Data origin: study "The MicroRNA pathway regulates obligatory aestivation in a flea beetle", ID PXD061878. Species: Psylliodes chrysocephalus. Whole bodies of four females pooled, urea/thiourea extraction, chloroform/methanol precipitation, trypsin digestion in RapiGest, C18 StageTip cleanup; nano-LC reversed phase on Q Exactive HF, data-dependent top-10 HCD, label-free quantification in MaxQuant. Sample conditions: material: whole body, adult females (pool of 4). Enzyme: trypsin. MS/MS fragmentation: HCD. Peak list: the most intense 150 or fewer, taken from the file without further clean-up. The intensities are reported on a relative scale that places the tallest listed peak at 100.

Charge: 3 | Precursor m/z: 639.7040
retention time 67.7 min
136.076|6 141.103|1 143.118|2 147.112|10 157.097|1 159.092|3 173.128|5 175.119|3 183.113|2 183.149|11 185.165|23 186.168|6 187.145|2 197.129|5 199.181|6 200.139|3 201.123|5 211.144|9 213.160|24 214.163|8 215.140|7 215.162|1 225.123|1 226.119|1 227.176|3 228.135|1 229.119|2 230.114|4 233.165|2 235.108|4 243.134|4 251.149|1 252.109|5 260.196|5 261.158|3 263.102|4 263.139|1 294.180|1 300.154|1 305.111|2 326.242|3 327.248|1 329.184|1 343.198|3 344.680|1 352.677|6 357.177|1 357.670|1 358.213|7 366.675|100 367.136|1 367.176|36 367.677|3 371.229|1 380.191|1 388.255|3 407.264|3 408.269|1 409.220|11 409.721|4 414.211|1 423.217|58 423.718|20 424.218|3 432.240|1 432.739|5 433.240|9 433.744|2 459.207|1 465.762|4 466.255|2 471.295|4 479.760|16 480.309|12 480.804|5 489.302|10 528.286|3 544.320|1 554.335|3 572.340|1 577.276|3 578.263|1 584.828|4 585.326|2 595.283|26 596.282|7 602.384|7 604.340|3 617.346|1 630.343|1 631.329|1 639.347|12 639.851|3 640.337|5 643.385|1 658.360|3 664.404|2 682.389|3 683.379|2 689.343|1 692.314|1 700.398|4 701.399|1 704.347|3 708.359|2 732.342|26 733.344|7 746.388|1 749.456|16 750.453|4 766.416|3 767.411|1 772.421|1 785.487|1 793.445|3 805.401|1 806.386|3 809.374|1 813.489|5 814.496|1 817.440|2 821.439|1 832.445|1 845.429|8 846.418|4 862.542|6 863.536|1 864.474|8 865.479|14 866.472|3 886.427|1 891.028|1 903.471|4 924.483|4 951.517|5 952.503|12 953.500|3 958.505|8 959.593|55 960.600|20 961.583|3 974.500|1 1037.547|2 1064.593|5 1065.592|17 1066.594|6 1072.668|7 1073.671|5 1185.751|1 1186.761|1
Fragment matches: 147.112 is y1, 260.196 is y2, 388.255 is y3, 489.302 is y4, 602.384 is y5, 749.456 is y6, 862.542 is y7, 959.593 is y8, 1072.668 is y9, 1185.751 is y10, 252.109 is b2, 595.283 is b5, 732.342 is b6, 366.675 is b6 2+, 845.429 is b7, 423.217 is b7 2+, 958.505 is b8, 479.760 is b8 2+, 528.286 is b9 2+, 584.828 is b10 2+, 658.360 is b11 2+, 371.229 is y3-NH3, 471.295 is y4-H2O, 577.276 is b5-H2O, 578.263 is b5-NH3, 357.670 is b6-H2O 2+, 414.211 is b7-H2O 2+, 1037.547 is b9-H2O, 704.347 is a6, 183.149 is internal LP-CO, 187.145 is internal TI-CO, 197.129 is internal TI-H2O, 199.181 is internal LL-CO, 211.144 is internal LP, 215.140 is internal TI, 225.123 is internal IE-H2O, 227.176 is internal LL, 230.114 is internal TQ, 233.165 is internal LF-CO, 243.134 is internal IE, 251.149 is internal HL, 261.158 is internal LF, 329.184 is internal NTI, 343.198 is internal LTQ, 358.213 is internal PLF, 380.191 is internal IEH, 572.340 is internal PLFLT, 700.398 is internal PLFLTQ, 367.176 is b6 2+ M+1, 367.677 is b6 2+ M+2, 423.718 is b7 2+ M+1, 424.218 is b7 2+ M+2, 585.326 is b10 2+ M+1, 596.282 is b5 M+1, 701.399 is internal PLFLTQ M+1, 733.344 is b6 M+1, 750.453 is y6 M+1, 960.600 is y8 M+1, 1073.671 is y9 M+1, 1186.761 is y10 M+1
Best candidate: HNTIEHLLPLFLTQLK
Probability correct: 0.99
Modifications: none
Molecular formula: C90H145N23O23
Precursor mass error: +0.9 ppm
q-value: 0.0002
Protein's organism: Psylliodes chrysocephalus
Precursor neutral mass: 1916.090 Da
Order taken from the database: H1-N2, T3-E5